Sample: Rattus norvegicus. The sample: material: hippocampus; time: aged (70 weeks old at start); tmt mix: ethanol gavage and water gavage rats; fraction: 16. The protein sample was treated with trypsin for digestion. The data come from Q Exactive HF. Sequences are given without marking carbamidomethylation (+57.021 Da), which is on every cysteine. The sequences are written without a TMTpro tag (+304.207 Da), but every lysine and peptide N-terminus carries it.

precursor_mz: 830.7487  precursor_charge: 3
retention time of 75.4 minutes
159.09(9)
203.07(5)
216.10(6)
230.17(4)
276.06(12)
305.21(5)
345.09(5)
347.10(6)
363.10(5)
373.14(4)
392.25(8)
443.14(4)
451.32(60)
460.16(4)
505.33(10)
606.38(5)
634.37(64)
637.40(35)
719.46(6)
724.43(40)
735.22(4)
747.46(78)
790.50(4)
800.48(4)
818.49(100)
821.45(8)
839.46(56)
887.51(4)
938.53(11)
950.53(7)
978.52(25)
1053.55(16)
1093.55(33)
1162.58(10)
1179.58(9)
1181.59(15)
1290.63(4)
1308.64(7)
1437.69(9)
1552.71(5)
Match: SLELACDSQEDVDSWK
P(correct): 99%
Calculated mass: 2489.2241 Da; Intensity explained: 94%; Backbone bonds with an ion: 14 of 15; Protein: Dynamin-3 (Dnm3, Q08877); Organism: Rattus norvegicus; Residues whose order the peaks leave open: S8-Q9
Assignments: 159.09 is immonium W; 203.07 is int(DS); 216.10 is int(SQ); 276.06 is int(CD); 305.21 is tag ion; 345.09 is int(CDS-H2O); 347.10 is int(ACD); 363.10 is int(CDS); 373.14 is int(QED); 392.25 is b1; 451.32 is y1; 460.16 is int(DSQE); 505.33 is b2; 606.38 is a3; 634.37 is b3; 637.40 is y2; 719.46 is a4; 724.43 is y3; 747.46 is b4; 790.50 is a5; 800.48 is b5-H2O; 818.49 is b5; 821.45 is y4-H2O; 839.46 is y4; 938.53 is y5; 950.53 is a6; 978.52 is b6; 1053.55 is y6; 1093.55 is b7; 1162.58 is b8-H2O; 1290.63 is b9-H2O; 1308.64 is b9; 1437.69 is b10; 1552.71 is b11